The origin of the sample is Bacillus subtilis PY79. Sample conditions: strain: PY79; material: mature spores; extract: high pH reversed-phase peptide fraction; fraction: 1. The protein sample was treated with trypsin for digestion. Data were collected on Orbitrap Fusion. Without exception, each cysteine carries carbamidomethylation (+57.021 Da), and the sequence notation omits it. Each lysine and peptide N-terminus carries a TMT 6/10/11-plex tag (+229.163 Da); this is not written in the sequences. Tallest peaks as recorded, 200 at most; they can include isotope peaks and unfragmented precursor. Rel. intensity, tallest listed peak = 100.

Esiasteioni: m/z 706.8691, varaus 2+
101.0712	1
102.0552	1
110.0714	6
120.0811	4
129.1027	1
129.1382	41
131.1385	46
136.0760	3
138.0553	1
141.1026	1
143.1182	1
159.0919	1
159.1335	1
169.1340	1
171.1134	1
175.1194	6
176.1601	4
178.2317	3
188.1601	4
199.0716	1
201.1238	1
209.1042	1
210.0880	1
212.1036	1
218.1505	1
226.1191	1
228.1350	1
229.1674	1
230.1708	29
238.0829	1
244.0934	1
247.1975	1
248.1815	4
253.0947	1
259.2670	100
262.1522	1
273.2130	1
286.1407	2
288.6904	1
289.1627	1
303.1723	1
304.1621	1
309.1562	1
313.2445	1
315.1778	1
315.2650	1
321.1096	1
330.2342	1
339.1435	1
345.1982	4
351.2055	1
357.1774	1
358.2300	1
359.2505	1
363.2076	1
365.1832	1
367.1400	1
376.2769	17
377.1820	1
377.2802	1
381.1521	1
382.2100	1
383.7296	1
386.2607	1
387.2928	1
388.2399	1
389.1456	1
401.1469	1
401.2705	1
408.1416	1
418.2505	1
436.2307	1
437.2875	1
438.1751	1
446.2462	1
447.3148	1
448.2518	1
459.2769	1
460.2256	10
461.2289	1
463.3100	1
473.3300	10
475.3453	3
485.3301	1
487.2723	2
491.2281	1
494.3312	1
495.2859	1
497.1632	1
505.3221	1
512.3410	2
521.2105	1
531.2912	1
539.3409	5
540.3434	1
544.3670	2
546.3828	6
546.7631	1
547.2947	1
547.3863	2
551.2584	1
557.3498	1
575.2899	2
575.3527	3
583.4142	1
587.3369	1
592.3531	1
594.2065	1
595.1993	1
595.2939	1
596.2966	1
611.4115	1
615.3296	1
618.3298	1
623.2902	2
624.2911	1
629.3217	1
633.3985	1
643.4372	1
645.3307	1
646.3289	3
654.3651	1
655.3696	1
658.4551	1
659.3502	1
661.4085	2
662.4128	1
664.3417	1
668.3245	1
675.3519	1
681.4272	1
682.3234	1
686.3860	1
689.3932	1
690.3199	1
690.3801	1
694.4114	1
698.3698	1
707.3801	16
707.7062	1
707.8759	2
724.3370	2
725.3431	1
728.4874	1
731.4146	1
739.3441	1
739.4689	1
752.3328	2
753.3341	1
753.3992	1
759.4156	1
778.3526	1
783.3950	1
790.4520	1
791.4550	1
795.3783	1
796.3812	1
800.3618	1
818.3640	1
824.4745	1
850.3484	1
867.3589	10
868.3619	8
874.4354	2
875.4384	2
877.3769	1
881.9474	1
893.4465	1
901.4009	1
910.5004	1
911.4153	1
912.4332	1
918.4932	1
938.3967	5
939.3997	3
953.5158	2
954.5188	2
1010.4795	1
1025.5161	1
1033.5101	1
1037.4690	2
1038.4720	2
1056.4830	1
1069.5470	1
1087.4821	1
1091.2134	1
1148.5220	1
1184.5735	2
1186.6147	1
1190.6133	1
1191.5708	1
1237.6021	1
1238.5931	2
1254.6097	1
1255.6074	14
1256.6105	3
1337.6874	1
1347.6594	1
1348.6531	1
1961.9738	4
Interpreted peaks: y1 +K at 376.2769, y2 +V at 475.3453, y3 +A at 546.3828, y4 +N(deam) at 661.4085, y5 +E at 790.4520, y6 +Y at 953.5158, b1 +D at 345.1982, b2 +D at 460.2256, b3 +Y at 623.2902, b4 +E at 752.3328, b5 +N(deam) at 867.3589, b6 +A at 938.3967, b7 +V at 1037.4690, y1-NH3 at 359.2505, a3 at 595.2939, a4 at 724.3370, int. N(deam)AV at 286.1407, int. DYE at 408.1416, imm(E) at 102.0552, imm(Y) at 136.0760, whole tag at 230.1708, reporter at 129.1382, reporter at 131.1385, y1 13C at 377.2802, b2 13C at 461.2289, y3 13C at 547.3863, a3 13C at 596.2966, b3 13C at 624.2911, y4 13C at 662.4128, a4 13C at 725.3431, b4 13C at 753.3341, y5 13C at 791.4550, b5 13C at 868.3619, b6 13C at 939.3997, y6 13C at 954.5188, b7 13C at 1038.4720
Top candidate: DDYEN(deam)AVK (99%)
Modifications: deamidation on N5
Formula: C56[13C]8H99N11[15N]2O22
Calculated monoisotopic mass: 1411.7237 Da
Cleavages seen: 7 of 7
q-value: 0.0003
Organism: Bacillus subtilis
Observed mass: 1411.724 Da
Order not fixed by the main ion series: none